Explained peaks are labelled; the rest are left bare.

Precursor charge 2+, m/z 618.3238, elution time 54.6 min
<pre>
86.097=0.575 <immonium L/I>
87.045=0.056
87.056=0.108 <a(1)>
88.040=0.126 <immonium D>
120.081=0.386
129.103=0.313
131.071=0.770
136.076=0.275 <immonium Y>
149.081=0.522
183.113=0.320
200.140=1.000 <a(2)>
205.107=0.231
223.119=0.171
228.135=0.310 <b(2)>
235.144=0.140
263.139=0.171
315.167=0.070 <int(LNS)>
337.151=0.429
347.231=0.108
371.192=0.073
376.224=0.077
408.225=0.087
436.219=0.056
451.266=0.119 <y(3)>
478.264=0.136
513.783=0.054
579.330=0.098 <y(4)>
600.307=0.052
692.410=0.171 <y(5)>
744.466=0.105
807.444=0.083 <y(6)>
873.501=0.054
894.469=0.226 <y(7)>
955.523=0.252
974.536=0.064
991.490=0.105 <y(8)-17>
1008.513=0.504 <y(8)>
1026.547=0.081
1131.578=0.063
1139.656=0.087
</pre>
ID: NLNSDLQYLR
Reliability: 0.99
Modifications: none
Formula: C53H86N16O18
Theoretical neutral mass: 1234.6306 Da
Bonds covered: 6 of 9
Protein: Uncharacterized protein (PF3D7_1301400, Q8IEJ2)
Organism: Plasmodium falciparum
Precursor neutral mass: 1234.633 Da

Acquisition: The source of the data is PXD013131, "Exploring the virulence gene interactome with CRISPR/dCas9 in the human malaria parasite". The sample was sourced from Plasmodium falciparum 3D7. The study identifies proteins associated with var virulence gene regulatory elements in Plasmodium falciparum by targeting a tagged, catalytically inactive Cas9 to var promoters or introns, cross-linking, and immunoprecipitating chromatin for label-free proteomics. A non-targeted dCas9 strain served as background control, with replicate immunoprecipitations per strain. Recorded for this sample: strain: 3D7. Proteins were proteolysed with trypsin. MS instrument: Q Exactive HF-X | fragmentation: HCD.